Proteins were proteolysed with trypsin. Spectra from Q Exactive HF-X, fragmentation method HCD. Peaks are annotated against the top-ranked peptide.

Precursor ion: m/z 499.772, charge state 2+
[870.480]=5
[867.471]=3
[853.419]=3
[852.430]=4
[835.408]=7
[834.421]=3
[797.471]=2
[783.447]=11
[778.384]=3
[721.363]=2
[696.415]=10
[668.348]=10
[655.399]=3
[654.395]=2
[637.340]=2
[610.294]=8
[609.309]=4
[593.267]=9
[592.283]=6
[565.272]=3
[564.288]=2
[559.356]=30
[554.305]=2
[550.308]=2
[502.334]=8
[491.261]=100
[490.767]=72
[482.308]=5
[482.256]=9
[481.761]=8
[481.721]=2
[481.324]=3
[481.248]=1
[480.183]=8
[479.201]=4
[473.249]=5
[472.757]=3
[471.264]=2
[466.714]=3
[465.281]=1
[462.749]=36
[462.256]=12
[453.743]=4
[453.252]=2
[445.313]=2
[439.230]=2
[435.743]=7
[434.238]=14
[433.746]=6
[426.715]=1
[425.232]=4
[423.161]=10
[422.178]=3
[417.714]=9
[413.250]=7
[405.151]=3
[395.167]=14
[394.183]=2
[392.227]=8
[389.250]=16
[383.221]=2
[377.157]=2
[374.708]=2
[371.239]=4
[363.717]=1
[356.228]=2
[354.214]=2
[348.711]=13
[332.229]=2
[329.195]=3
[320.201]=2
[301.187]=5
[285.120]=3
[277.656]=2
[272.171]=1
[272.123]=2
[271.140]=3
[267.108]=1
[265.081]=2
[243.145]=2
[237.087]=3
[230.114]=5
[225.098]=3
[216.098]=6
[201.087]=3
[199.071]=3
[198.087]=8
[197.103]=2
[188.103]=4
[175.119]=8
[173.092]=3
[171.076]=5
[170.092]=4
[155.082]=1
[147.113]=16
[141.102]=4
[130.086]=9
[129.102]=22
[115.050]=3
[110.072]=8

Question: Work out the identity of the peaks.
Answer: 110.072: Imm-H, 129.102: y1-18, 130.086: y1-17, 147.113: y1, 188.103: a2, 197.103: int SH-28, 198.087: b2-18, 199.071: b2-17, 216.098: b2, 225.098: int SH, 285.120: b3-18, 348.711: y5^2, 356.228: int LK(gg), 371.239: y2-18, 383.221: y6-18^2, 389.250: y2, 392.227: y6^2, 413.250: int GLK(gg), 417.714: b7-18^2, 422.178: b4-18, 423.161: b4-17, 426.715: b7^2, 435.743: y7^2, 479.201: b5-18, 480.183: b5-17, 490.767: precursor-18^2, 491.261: precursor-17^2, 502.334: y3, 550.308: int HGLK(gg), 559.356: y4, 592.283: b6-18, 593.267: b6-17, 610.294: b6, 696.415: y5, 783.447: y6, 834.421: b7-18, 835.408: b7-17, 852.430: b7, 870.480: y7

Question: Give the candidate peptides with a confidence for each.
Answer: QSSHGLK(gg)K
How sure: confident

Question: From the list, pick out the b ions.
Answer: b2, b6 and b7.

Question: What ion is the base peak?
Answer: The ion at m/z 491.261 is precursor-17^2, corresponding to the whole peptide after loss of ammonia.

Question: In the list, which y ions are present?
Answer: y1, y2, y3, y4, y5, y6 and y7.